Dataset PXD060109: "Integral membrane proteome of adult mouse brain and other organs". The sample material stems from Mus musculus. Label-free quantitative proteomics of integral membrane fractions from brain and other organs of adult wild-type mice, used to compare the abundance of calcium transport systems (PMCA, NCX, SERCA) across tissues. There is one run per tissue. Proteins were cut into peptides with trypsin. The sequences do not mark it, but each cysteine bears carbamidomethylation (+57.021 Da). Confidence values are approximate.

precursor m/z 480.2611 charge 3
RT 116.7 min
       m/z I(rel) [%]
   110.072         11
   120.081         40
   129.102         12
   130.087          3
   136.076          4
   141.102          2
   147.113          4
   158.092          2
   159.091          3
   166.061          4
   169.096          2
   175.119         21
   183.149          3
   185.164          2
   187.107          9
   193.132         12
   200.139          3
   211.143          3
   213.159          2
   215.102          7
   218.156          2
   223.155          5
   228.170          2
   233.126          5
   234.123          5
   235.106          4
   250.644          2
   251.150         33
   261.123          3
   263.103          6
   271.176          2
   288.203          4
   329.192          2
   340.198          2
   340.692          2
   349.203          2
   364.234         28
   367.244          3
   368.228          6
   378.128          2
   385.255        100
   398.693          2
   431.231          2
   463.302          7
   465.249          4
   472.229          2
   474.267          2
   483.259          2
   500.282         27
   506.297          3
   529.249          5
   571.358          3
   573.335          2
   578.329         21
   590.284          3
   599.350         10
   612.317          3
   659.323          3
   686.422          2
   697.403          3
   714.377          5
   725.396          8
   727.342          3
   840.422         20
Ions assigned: 175.119 -> y1 +R, 288.203 -> y2 +L, 385.255 -> y3 +P, 193.132 -> y3^2, 500.282 -> y4 +D, 250.644 -> y4^2, 599.350 -> y5 +V, 714.377 -> y6 +D, 431.231 -> y7^2 +F, 251.150 -> b2 +LH, 364.234 -> b3 +I, 463.302 -> b4 +V, 578.329 -> b5 +D, 725.396 -> b6 +F, 840.422 -> b7 +D, 158.092 -> y1-NH3, 271.176 -> y2-NH3, 367.244 -> y3-H2O, 368.228 -> y3-NH3, 483.259 -> y4-NH3, 223.155 -> a2, 697.403 -> a6, 183.149 -> internal-PL-CO, 185.164 -> internal-IV-CO, 187.107 -> internal-VD-CO, 211.143 -> internal-PL, 213.159 -> internal-IV, 215.102 -> internal-VD, 235.106 -> internal-DF-CO, 263.103 -> internal-DF, 378.128 -> internal-DFD, 110.072 -> Imm-H, 120.081 -> Imm-F
Putative peptide: LHIVDFDVDPLR (99%)
Molecular formula: C66H103N17O19 | Error: -0.1 ppm | Share of listed intensity explained: 81% | Backbone bonds with an ion: 10 of 11 | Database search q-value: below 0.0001 | Source protein: Sodium-coupled monocarboxylate transporter 2 (Slc5a12, Q49B93) | Taxon: Mus musculus | Measured neutral mass: 1437.761 Da | Residues whose order the peaks leave open: L1-H2